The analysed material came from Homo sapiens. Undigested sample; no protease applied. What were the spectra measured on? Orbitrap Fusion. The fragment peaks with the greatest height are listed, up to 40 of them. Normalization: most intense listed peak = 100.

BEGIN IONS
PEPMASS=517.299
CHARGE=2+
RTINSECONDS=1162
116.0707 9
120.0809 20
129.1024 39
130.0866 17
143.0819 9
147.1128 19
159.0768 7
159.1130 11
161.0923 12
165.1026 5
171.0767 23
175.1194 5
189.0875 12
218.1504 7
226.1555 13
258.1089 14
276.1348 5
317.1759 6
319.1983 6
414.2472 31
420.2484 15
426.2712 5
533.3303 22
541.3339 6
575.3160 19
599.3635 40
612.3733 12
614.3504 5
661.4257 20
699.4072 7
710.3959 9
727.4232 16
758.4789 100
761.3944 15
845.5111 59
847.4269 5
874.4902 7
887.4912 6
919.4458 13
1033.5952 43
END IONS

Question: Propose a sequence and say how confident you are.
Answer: STSPKITTAK
How sure: almost certain, 99%

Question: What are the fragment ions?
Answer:
129.10  y1-H2O
130.09  y1-NH3
147.11  y1
161.09  a2
171.08  b2-H2O
189.09  b2
218.15  y2
226.16  internal-PK
258.11  b3-H2O
319.20  y3
420.25  y4
426.27  internal-SPKI
533.33  y5
541.33  internal-PKITT
612.37  internal-PKITTA
614.35  b6
661.43  y6
758.48  y7
845.51  y8
887.49  b9
1033.60  parent

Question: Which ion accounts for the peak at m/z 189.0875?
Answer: The ion b2 gives the peak at m/z 189.0875; it corresponds to the first 2 residues (ST), charge 1+.

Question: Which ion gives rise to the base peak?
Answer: It is y7 at m/z 758.4789: the last 7 residues (PKITTAK), charge 1+.

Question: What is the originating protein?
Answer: Proteoglycan 4 (PRG4, Q92954), residues 247 to 256.